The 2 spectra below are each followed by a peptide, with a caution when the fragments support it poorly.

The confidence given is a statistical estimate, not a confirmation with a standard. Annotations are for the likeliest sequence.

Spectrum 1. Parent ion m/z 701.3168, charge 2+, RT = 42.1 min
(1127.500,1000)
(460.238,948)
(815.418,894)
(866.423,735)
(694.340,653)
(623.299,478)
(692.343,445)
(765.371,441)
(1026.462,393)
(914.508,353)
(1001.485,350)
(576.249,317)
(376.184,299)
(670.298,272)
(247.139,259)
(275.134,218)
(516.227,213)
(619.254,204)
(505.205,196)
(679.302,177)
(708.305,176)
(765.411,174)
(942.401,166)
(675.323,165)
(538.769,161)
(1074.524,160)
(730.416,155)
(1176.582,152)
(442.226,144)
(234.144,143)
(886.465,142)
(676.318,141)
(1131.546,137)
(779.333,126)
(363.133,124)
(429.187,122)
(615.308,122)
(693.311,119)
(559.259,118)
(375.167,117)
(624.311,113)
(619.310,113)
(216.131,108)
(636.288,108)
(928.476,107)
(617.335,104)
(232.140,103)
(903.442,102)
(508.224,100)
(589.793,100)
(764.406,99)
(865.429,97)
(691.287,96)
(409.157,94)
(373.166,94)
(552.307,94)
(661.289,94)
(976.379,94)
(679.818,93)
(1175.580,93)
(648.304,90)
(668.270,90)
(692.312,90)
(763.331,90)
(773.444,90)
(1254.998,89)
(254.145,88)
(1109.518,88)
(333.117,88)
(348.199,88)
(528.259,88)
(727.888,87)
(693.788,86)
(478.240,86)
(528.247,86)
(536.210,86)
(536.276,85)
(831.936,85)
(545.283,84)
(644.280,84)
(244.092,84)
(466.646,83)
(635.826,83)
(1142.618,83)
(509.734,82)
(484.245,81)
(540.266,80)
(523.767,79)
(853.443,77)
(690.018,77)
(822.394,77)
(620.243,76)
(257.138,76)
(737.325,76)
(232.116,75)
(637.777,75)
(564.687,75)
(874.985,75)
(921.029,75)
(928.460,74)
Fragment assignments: 216.131 [y2-H2O]; 234.144 [y2]; 275.134 [b2]; 363.133 [internal TC(+57.02)T]; 376.184 [b3]; 442.226 [y4-H2O]; 460.238 [y4]; 508.224 [a4]; 536.210 [b4]; 619.254 [b5-H2O]; 623.299 [y5]; 637.777 [y11^2]; 676.318 [y6-H2O]; 692.312 [parent-H2O^2]; 694.340 [y6]; 708.305 [b6]; 765.371 [y7]; 779.333 [b7]; 866.423 [y8]; 942.401 [b8]; 1026.462 [y9]; 1127.500 [y10]
Potential peptides:
1. (+26.02)-TFTC(+57.02)TAAYPESK, probability 0.75

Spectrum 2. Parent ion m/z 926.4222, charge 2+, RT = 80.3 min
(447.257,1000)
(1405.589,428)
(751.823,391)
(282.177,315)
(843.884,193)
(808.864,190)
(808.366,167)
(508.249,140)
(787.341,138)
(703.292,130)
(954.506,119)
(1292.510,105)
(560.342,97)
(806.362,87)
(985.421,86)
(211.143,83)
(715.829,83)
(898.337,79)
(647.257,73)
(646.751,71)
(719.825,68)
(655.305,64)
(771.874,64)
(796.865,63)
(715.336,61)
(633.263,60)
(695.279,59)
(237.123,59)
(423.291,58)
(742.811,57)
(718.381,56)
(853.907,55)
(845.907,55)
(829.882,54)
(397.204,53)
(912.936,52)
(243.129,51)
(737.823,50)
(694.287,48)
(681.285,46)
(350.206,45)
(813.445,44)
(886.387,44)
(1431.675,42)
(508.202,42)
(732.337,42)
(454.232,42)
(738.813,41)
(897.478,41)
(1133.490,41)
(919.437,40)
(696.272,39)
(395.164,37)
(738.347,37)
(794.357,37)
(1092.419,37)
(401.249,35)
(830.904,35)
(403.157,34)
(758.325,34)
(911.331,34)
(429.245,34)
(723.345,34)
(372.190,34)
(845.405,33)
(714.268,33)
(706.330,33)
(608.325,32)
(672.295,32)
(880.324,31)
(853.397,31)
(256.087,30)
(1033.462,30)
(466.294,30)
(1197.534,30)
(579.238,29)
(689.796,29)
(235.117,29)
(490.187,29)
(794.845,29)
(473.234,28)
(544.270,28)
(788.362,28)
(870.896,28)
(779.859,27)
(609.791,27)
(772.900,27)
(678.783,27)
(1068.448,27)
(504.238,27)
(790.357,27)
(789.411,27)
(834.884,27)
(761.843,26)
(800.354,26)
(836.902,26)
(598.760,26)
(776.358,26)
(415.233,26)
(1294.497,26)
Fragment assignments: 211.143 [internal LP]; 237.123 [y2]; 350.206 [y3]; 395.164 [internal GHEA]; 403.157 [b4-H2O]; 429.245 [y4-H2O]; 447.257 [y4]; 490.187 [b5-H2O]; 508.202 [b5]; 560.342 [y5]; 646.751 [b12^2]; 647.257 [b12^2 isotope]; 694.287 [b13-H2O^2]; 703.292 [b13^2]; 742.811 [b14-H2O^2]; 751.823 [b14^2]; 808.366 [b15^2]; 808.864 [b15^2 isotope]; 834.884 [b16-H2O^2]; 843.884 [b16^2]; 880.324 [b8-H2O]; 897.478 [y8]; 898.337 [b8]; 954.506 [y9]; 1092.419 [b10]; 1292.510 [b12]; 1405.589 [b13]; 1431.675 [y13]
Potential peptides:
1. GDTFSC(+57.02)MVGHEALPLAF, probability 0.99
Chemical formula: C82H122N20O25S2; Error: -1.8 ppm; Termini: one end was not made by the enzyme; Residues the ladder does not order: G1-F4, C6-V8, E11-A12

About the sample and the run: The sample material stems from Homo sapiens. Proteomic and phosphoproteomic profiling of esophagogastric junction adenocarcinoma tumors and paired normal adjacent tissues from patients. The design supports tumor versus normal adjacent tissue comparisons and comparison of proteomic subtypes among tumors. Sample conditions: material: esophagogastric junction tissue. Cleavage enzyme: trypsin. Run on autoflex.